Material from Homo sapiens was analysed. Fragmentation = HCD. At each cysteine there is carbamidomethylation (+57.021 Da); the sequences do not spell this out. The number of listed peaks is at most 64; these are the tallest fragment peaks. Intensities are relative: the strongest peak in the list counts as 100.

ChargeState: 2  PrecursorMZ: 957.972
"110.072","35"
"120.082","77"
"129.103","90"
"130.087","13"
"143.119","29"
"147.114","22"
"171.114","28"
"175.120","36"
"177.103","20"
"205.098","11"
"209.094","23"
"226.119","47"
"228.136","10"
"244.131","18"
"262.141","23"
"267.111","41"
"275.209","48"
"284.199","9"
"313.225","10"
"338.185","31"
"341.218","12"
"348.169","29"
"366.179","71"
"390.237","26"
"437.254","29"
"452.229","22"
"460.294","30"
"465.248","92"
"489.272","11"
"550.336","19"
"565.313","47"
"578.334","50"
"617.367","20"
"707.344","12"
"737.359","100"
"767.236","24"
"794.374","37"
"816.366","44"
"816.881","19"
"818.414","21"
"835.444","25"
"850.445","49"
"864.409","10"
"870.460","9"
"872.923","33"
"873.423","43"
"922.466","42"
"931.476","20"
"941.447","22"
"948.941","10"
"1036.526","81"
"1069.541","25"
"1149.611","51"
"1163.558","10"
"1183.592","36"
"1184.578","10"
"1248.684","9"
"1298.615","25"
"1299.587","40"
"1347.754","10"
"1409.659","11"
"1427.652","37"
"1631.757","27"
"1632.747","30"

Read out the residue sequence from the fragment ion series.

Given a precursor m/z of 957.972 and a charge of 2+, the neutral mass equals 1913.929 Da.

y-ion series, C-terminus onward, starting at 19.018 (water plus a proton):
y1 147.114: +128.096 = K
y2 275.209: +128.095 = K
y3 390.237: +115.028 = D
y5 617.367: +227.130 = perhaps A + R, or L/I + N, or Q + V (order unknown)
y7 835.444: +218.077 = perhaps A + M(+15.99), or M + S (order unknown)
y8 922.466: +87.022 = S
y9 1069.541: +147.075 = F
y10 1183.592: +114.051 = N
y11 1298.615: +115.023 = D
y12 1427.652: +129.037 = E
y14 1631.757: +204.105 = perhaps F + G (order unknown)
Whole peptide (MH+) minus the last y ion: 283.18 = a gap, left open

b ladder (N-terminus first), start = proton (1.007):
b2 171.114: +170.107 = perhaps A + V, or G + L/I (order unknown)
b3 284.199: +113.085 = L/I
b4 341.218: +57.019 = G

From b 341.218, y 1427.652 and the neutral mass: 147.07 = F

Partial sequence: [gap 170.107]LGFEDNFS[gap 218.077][gap 227.130]DKK. Read L as L or I.

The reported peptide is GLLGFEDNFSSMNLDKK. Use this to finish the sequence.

Gap 170.107 -> GL (170.106)
Gap 218.077 -> SM (218.073)
Gap 227.130 -> NL (227.127)
The peptide's calculated mass is 1913.919 Da.

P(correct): 0.99
Fragment assignments:
ion	m/z
y(1)	147.11
y(2)	275.21
y(3)	390.24
y(5)	617.37
y(7)	835.44
y(8)	922.47
y(9)	1069.54
y(10)	1183.59
y(11)	1298.62
y(12)	1427.65
y(14)	1631.76
y(14)++	816.37
y(15)++	872.92
b(2)	171.11
b(3)	284.20
b(4)	341.22
y(1)-H2O	129.10
y(1)-NH3	130.09
y(7)-NH3	818.41
y(12)-H2O	1409.66
y(15)-NH3++	864.41
a(2)	143.12
a(4)	313.23
immonium F	120.08
y(15)++ isotope	873.42
y(14) isotope	1632.75